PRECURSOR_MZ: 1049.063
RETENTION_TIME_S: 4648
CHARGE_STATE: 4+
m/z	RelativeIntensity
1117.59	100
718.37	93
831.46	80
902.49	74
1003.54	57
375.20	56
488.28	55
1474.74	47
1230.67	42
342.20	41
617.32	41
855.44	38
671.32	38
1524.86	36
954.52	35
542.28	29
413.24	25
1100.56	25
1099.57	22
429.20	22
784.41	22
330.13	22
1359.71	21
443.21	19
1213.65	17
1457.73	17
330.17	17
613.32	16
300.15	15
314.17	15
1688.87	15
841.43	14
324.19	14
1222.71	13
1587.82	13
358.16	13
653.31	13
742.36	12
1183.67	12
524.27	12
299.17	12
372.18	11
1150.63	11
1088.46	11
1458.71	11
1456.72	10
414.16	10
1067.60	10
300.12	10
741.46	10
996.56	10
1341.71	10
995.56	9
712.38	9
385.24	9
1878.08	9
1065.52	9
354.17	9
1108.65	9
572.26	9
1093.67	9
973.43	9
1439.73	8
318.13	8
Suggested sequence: LEVAEEIAVLTISRPAALNALNSETLDELNTALTEIEAR
Reliability: 99%
Calculated monoisotopic mass: 4192.2115 Da | Share of listed intensity explained: 85% | Backbone bonds with an ion: 22 of 38 | Protein match: short-chain-enoyl-CoA hydratase (crt, C7G753) | Taxon: Roseburia intestinalis | Precursor neutral mass: 4192.223 Da | Order not shown by the fragments: L1-V3, T11-R14, P15-E24, E37-R39
Identified fragments: y_3 (375.20); y_4 (488.28); y_5 (617.32); y_6 (718.37); y_7 (831.46); y_8 (902.49); y_9 (1003.54); y_10 (1117.59); y_11 (1230.67); y_12 (1359.71); y_13 (1474.74); y_14 (1587.82); y_15 (1688.87); b_3 (342.20); b_4 (413.24); b_5 (542.28); b_6 (671.32); b_7 (784.41); b_8 (855.44); b_9 (954.52); b_10 (1067.60); b_14 (1524.86); y_10-H2O (1099.57); y_10-NH3 (1100.56); y_11-NH3 (1213.65); y_12-H2O (1341.71); b_3-H2O (324.19); b_5-H2O (524.27); b_6-H2O (653.31); b_11-H2O (1150.63); a_4 (385.24); internal-ALN (299.17); internal-SET-H2O (300.12); internal-EVA (300.15); internal-EIA (314.17); internal-SET (318.13); internal-AEE (330.13); internal-TLD (330.17); internal-EEI-H2O (354.17); internal-LDE (358.16); internal-EEI (372.18); internal-EVAE (429.20); internal-AEEI (443.21)

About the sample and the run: Source organism: Roseburia intestinalis L1-82. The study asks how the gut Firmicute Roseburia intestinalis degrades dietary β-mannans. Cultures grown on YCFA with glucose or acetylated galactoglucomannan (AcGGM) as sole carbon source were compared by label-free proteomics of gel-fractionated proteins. The sample: strain: L1-82; genome: PRJNA30005; medium: YCFA with 0.5% glucose; time: mid-exponential phase. The protease used was trypsin. Instrument and fragmentation method: Q Exactive, HCD.